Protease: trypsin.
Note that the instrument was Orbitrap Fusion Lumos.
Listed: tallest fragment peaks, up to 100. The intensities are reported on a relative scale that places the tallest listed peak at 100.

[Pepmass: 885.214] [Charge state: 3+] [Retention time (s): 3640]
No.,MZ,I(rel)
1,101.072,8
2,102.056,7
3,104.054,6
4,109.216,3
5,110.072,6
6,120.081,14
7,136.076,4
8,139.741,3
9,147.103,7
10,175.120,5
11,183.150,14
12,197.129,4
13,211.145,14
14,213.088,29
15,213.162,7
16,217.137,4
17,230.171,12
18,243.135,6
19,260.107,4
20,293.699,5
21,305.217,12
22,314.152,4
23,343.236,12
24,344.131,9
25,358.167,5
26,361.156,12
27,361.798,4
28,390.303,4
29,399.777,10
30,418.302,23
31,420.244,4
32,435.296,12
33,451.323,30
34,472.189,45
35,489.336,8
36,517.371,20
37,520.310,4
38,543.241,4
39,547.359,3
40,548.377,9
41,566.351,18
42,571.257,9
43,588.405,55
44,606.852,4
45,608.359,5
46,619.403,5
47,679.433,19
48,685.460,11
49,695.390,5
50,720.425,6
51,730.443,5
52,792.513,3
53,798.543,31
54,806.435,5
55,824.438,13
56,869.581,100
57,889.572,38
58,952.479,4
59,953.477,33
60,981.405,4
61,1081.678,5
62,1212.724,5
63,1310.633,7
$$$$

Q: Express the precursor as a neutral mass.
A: 2652.620 Da. Working: subtract the proton mass 1.00728 from the m/z, then multiply by 3.

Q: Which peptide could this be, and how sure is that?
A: [TMTpro]-LVAPLAPDMQVLVIPLLDK[TMTpro]
Match confidence: firm
Runners-up: none

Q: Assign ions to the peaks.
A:
y1: 451.323
y2: 566.351
y3: 679.433
y4: 792.513
y5: 889.572
b1: 418.302
b2: 517.371
b3: 588.405
b4: 685.460
b5: 798.543
b6: 869.581
b8: 1081.678
a1: 390.303
PL-CO internal: 183.150
PL internal: 211.145
PD internal: 213.088
VL internal: 213.162
MQ internal: 260.107
PDM internal: 344.131
PDMQ internal: 472.189
PDMQV internal: 571.257
imm(Q): 101.072
imm(M): 104.054
intact tag: 305.217

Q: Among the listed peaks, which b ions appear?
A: b1, b2, b3, b4, b5, b6 and b8.